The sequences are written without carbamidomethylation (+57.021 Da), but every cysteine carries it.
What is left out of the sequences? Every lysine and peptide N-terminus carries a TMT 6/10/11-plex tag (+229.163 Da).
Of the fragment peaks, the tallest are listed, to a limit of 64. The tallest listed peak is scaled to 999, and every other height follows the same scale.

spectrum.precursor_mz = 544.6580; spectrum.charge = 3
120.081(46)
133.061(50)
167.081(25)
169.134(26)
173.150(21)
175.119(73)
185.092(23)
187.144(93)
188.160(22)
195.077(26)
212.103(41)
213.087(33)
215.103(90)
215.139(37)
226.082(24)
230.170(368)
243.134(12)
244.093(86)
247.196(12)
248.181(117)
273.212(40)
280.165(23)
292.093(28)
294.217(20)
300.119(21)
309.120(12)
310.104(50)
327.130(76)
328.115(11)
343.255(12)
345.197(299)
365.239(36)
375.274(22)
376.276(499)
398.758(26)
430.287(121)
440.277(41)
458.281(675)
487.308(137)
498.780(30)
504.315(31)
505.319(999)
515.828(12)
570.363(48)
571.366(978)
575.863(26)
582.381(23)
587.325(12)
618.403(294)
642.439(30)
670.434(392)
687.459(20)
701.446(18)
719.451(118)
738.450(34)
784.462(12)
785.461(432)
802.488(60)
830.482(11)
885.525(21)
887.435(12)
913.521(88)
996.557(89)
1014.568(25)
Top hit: DLIVDQTIEK
Match probability: 0.85
Could also be: DLLVDQTIEK (confidence 0.10)
Elemental formula: C67[13C]8H128N14[15N]2O23; Precursor error: -1.6 ppm; Bond coverage: 9 of 9; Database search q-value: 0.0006; Measured neutral mass: 1630.952 Da; Order not fixed by the main ion series: none
Fragment matches for the leading candidate:
376.276 → y1
505.319 → y2
618.403 → y3
719.451 → y4
345.197 → b1
458.281 → b2
571.366 → b3
670.434 → b4
785.461 → b5
913.521 → b6
1014.568 → b7
487.308 → y2-H2O
701.446 → y4-H2O
830.482 → y5-NH3
996.557 → b7-H2O
430.287 → a2
642.439 → a4
885.525 → a6
187.144 → int TI-CO
215.103 → int VD
215.139 → int TI
243.134 → int IE
244.093 → int DQ
230.170 → tag ion

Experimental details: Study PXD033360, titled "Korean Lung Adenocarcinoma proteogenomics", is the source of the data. The sample material stems from Homo sapiens. Protease: trypsin. Spectra from Q Exactive, fragmentation method HCD.